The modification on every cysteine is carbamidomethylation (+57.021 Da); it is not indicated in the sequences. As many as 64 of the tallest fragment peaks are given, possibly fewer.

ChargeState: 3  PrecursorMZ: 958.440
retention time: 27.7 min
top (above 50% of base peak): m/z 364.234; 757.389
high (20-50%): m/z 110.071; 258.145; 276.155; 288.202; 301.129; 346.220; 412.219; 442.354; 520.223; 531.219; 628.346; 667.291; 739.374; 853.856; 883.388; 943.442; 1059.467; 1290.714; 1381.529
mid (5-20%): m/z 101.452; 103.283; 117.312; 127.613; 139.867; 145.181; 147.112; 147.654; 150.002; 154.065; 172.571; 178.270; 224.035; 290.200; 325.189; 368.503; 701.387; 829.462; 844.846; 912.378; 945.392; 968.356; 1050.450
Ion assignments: 147.11 = y1+ +K, 276.16 = y2+ +E, 520.22 = y4+ +ED, 667.29 = y5+ +F, 1381.53 = y11+, 364.23 = b3+ +IIH, 628.35 = b5+ +YT, 757.39 = b6+ +E, 258.15 = y2-H2O+, 844.85 = y14-NH3++, 1050.45 = y18-NH3++, 346.22 = b3-H2O+, 739.37 = b6-H2O+, 301.13 = internal-HY, 325.19 = internal-PIN, 412.22 = internal-PINS, 531.22 = internal-HYTE, 110.07 = immonium H
Proposed peptides:
* IIHYTEPINSPNLSDNTCHFEDEK: highly likely, 90%
Modified residues: only the fixed ones
Molecular formula: C124H185N33O44S
Calculated mass: 2872.2974 Da
Bonds covered: 8 of 23
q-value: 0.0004
Species: Homo sapiens
Measured neutral mass: 2872.298 Da

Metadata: The sample is from Homo sapiens. Sample details: run type: fraction series; material: purified dynactin complex from brain; treatment: BS3 crosslinking; dose: 1.5 mM BS3; time: 2 hours crosslinking at 4 °C; extract: peptide size exclusion crosslink enrichment; fraction: SEC fraction 10. Digestion enzyme: trypsin. The data come from Orbitrap Fusion Lumos.